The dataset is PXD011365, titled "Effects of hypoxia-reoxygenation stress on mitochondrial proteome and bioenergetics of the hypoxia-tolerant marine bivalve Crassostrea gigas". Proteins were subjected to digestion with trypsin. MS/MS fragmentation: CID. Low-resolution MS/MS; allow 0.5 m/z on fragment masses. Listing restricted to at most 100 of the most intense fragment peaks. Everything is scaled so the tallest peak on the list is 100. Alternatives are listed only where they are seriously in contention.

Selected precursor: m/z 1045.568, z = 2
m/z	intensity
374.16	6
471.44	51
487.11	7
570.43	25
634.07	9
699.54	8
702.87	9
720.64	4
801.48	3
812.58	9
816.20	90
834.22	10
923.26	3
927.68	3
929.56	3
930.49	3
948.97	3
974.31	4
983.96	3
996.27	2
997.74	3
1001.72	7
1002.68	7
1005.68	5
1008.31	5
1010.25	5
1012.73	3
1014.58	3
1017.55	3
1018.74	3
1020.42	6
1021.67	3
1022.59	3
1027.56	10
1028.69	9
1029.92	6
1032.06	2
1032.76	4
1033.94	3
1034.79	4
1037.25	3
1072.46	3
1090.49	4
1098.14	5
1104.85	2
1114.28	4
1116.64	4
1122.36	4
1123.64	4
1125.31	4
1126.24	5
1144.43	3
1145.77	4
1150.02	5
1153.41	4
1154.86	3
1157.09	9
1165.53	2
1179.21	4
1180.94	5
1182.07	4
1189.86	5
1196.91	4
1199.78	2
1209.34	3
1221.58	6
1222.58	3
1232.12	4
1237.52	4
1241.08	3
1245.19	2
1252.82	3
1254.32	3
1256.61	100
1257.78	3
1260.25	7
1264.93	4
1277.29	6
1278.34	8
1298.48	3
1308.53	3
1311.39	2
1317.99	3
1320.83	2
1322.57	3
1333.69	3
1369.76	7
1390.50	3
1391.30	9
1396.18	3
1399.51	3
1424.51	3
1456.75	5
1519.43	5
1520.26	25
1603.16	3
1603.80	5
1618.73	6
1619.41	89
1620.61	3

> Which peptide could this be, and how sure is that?
(ac)-MEAIFSIPFTVLEVPNLK (0.99)

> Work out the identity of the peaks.
y4 (471.44), b4 (487.11), y5 (570.43), b5 (634.07), y7 (812.58), b7-H2O (816.20), b7 (834.22), y11 (1256.61), y11 isotope (1257.78), y12 (1369.76), y13 (1456.75), y14 (1603.80), b14 (1619.41), b14 isotope (1620.61)

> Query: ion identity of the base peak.
m/z 1256.61 represents y11, namely the last 11 residues (PFTVLEVPNLK), charge 1+.

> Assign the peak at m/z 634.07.
m/z 634.07 represents b5, namely the first 5 residues (MEAIF), charge 1+.

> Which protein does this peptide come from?
Oligosaccharyltransferase complex subunit (CGI_10015493, K1QR92), residues 1 to 18.